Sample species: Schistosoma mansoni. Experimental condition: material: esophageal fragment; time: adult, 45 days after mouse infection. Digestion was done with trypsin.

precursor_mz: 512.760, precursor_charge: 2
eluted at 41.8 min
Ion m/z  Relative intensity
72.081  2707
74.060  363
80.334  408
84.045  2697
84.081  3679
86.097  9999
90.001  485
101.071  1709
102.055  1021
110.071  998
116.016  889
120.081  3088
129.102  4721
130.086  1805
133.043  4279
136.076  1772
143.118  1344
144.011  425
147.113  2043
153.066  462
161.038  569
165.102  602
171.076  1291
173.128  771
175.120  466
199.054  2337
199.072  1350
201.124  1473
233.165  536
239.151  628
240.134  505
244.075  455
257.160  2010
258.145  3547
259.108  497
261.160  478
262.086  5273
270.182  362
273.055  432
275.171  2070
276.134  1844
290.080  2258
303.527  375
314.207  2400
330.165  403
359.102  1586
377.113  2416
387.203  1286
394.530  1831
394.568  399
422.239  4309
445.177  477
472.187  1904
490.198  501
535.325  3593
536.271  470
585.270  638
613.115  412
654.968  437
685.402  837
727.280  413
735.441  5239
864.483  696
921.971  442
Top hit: C[Carbamidomethyl]ESLLFQK
Estimated probability: 99%
Runners-up: -
Mods: carbamidomethylation on C1; Formula: C45H73N11O14S; Theoretical neutral mass: 1023.5059 Da; Explained intensity: 75%; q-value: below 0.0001; Neutral mass: 1023.505 Da; Order not fixed by the main ion series: none
Peak assignments:
ion	m/z
immonium L/I	86.097
a2	262.086
y6	735.441
y1-H2O	129.102
y3	422.239
a1	133.043
immonium K-NH3	84.081
y4	535.325
y2-NH3	258.145
immonium F	120.081
immonium E-H2O	84.045
b3	377.113
internal SLL	314.207
b2	290.080
y2	275.171
y1	147.113
y2-H2O	257.160
b4-H2O	472.187
internal FQ	276.134
y1-NH3	130.086
immonium Q	101.071
b3-H2O	359.102
internal SL	201.124
immonium E	102.055
internal SL-CO	173.128
y7	864.483
b5-H2O	585.270
internal LF-CO	233.165
b4	490.198
internal LF	261.160
internal ESL	330.165